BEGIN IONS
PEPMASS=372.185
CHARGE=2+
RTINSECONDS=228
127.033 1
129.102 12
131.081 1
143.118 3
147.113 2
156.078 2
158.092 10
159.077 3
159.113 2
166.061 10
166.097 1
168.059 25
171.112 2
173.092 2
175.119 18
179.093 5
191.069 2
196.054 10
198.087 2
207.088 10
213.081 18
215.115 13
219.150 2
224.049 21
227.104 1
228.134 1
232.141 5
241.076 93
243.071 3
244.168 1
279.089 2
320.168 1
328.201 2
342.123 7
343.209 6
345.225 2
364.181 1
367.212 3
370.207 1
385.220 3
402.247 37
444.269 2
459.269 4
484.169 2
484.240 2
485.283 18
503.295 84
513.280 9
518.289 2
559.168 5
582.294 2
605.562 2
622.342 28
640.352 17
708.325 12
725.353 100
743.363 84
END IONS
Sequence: CHTGLGR - confident, 99%
Calculated monoisotopic mass: 742.3544 Da; Backbone bonds with an ion: 6 of 6; Precursor neutral mass: 742.355 Da; Cleavage: one end was not made by the enzyme; Order taken from the database: none
Peak labels: 241.076 = b2, 503.295 = y5, 743.363 = parent, 402.247 = y4, 622.342 = y6-H2O, 485.283 = y5-H2O, 175.119 = y1, 213.081 = a2, 640.352 = y6, 215.115 = y2-NH3, 158.092 = y1-NH3, 342.123 = b3, 232.141 = y2, 385.220 = y4-NH3, 159.077 = internal TG, 143.118 = internal GL-CO, 171.112 = internal GL, 328.201 = y3-NH3, 191.069 = b4-H2O^2, 345.225 = y3, 228.134 = internal GLG, 131.081 = internal TG-CO

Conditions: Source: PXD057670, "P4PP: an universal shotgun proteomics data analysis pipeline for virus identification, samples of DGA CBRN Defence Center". The sample: strain: Vero; material: cell culture supernatant; extract: SP3 bead-based trypsin digest. The protease used was trypsin. Tandem mass spectra were obtained on Q Exactive.